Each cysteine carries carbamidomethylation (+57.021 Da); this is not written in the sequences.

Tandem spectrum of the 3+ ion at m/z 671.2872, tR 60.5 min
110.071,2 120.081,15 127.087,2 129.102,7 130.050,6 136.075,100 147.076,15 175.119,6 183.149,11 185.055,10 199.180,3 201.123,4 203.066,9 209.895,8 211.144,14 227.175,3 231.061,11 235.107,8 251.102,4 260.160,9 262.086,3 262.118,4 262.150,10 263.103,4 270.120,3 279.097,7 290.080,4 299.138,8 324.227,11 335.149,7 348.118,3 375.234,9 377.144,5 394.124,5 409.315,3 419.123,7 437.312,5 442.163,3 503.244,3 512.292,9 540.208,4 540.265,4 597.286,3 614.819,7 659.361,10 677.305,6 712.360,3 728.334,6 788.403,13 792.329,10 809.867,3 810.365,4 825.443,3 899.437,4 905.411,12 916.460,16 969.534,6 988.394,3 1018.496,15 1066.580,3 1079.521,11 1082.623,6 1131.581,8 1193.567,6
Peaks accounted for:
ion	m/z
Y immonium	136.08
y7	916.46
F immonium	120.08
y6	788.40
y8	1079.52
b2	231.06
y5	659.36
y2	262.15
y4	512.29
a2	203.07
y3	375.23
internal DF-CO	235.11
internal DY	279.10
y11++	728.33
y1	175.12
y9	1193.57
internal DFN	377.14
b3	394.12
y7-NH3	899.44
internal FN	262.12
internal DF	263.10
y12++ M+1	810.37
y8++	540.27
internal IS	201.12
internal DY-CO	251.10
internal YDFN	540.21
y9++	597.29
y12++	809.87
internal DYY	442.16
H immonium	110.07
Peptide matches:
* DDYYDFNYQEFHISR (very high)
Modified residues: none
Precursor mass error: +0.7 ppm

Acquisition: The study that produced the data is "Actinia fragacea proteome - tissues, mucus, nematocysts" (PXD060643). Source species: Actinia fragacea. Sample details: extract: SDT buffer protein extract, trypsin digest. Protease for the digest: trypsin. The instrument in this experiment was Q Exactive HF.